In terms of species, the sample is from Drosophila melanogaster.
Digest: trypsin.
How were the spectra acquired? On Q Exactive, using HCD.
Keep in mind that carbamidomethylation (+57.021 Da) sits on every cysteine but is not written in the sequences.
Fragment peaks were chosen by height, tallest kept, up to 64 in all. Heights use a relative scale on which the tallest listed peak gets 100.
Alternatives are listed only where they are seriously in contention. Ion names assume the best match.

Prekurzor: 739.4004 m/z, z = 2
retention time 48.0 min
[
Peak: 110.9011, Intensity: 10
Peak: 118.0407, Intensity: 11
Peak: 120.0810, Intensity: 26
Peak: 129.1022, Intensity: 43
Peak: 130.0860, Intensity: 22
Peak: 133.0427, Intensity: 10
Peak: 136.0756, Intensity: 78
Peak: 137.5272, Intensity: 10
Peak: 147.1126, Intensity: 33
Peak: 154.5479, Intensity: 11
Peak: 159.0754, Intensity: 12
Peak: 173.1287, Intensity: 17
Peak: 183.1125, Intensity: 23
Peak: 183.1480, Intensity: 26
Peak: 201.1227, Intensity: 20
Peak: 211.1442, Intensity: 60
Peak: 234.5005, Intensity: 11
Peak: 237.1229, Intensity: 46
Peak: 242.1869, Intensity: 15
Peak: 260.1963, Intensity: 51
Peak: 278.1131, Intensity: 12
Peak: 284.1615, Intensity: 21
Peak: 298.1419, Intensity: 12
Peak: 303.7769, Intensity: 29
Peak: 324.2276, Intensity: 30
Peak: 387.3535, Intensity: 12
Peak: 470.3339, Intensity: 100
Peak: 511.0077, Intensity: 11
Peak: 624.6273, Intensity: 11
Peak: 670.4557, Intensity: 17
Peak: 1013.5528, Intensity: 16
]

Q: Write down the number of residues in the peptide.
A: It contains 13 residues.

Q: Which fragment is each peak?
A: 129.1022 (y(1)-H2O), 130.0860 (y(1)-NH3), 136.0756 (immonium Y), 147.1126 (y(1)), 173.1287 (a(2)), 183.1125 (b(2)-H2O), 183.1480 (int(LP-CO)), 201.1227 (b(2)), 211.1442 (int(LP)), 242.1869 (y(2)-H2O), 260.1963 (y(2)), 278.1131 (int(YN)), 284.1615 (b(3)-H2O), 324.2276 (int(LPI)), 470.3339 (y(4)), 670.4557 (y(6)), 1013.5528 (y(9))

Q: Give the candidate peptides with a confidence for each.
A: ISTYNNDSLPIIK (confident)

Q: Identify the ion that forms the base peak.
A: The m/z 470.3339 peak is y(4), meaning the last 4 residues (PIIK), charge 1+.

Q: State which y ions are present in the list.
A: y1, y2, y4, y6 and y9.

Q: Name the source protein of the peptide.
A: adenylate kinase (Cmpk, Q8IGD0), residues 259 to 271; the same sequence is also encoded elsewhere (other genes: 1).